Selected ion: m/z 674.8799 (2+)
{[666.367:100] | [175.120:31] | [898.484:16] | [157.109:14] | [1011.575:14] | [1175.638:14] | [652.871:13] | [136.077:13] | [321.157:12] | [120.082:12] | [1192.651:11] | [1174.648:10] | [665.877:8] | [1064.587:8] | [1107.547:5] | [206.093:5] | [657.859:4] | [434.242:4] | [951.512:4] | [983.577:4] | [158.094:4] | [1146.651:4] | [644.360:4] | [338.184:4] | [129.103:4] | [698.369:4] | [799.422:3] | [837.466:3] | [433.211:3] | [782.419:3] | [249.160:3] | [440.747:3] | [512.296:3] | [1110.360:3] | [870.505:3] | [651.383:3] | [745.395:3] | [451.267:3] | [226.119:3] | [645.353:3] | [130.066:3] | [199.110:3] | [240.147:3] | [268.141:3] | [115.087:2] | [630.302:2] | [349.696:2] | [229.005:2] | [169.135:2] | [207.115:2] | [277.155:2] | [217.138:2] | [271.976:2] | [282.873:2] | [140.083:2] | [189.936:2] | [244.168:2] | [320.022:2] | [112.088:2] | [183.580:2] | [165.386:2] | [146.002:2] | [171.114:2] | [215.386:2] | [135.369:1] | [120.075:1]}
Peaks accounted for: 175.120 = y1; 338.184 = y2; 451.267 = y3; 651.383 = y5; 837.466 = y6; 951.512 = y7; 1064.587 = y8; 1192.651 = y9; 512.296 = b4; 698.369 = b5; 349.696 = b5++; 799.422 = b6; 898.484 = b7; 1011.575 = b8; 1174.648 = b9; 157.109 = y1-H2O; 158.094 = y1-NH3; 321.157 = y2-NH3; 434.242 = y3-NH3; 1175.638 = y9-NH3; 268.141 = b2-NH3; 440.747 = b7-H2O++; 983.577 = a8; 1146.651 = a9; 665.877 = p-H2O++; 666.367 = p-NH3++; 249.160 = int LY-CO; 277.155 = int LY; 112.088 = immonium R-NH3; 136.077 = immonium Y
Leading candidate: RQINWTVLYR
Certainty: 99%
Modifications: none | Explained intensity: 74% | Cleavages seen: 9 of 9 | From protein: Large ribosomal subunit protein eL24 (RPL24, P83731) | Protein positions: 47-56 | Taxon: Homo sapiens

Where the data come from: The sample derives from Homo sapiens. Method used for fragmentation: HCD.